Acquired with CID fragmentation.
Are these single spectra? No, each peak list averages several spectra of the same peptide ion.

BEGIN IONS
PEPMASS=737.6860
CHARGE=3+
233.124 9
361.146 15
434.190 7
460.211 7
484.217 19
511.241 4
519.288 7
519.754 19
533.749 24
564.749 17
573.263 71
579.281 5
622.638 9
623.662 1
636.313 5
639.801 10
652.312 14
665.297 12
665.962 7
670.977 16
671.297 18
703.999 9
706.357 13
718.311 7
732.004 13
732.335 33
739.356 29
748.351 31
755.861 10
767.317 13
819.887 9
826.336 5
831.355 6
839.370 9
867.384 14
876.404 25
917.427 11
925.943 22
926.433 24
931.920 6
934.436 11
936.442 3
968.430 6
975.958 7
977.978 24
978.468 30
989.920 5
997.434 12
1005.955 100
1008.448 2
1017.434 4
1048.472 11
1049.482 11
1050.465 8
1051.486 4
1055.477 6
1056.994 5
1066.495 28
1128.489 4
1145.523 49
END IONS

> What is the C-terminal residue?
Lysine, written K.

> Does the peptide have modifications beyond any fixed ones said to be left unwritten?
Yes, this peptide carries carbamidomethylation on C3 and carbamidomethylation on C16.

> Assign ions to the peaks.
519.29: y4+, 748.35: y6+ +ND, 934.44: y7+ +W, 1048.47: y8+ +N, 1145.52: y9+ +P, 573.26: y9++, 876.40: y14++, 925.94: y15++ +V, 1005.96: y16++ +C(+57.02), 670.98: y16+++, 1055.48: y17++ +V, 704.00: y17+++, 361.15: b3+ +TVC(+57.02), 460.21: b4+ +V, 839.37: b7+ +NQH, 484.22: b8++ +Q, 1066.50: b9+ +V, 533.75: b9++, 732.34: b12++ +PNW, 1128.49: y9-NH3+, 564.75: y9-NH3++, 867.38: y14-H2O++, 997.43: y16-NH3++, 1049.48: b9-NH3+, 732.00: precursor-NH3+++, 926.43: y15++ isotope

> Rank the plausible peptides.
TVC(+57.02)VNQHQVPNWNDVC(+57.02)LK (prob. 99%)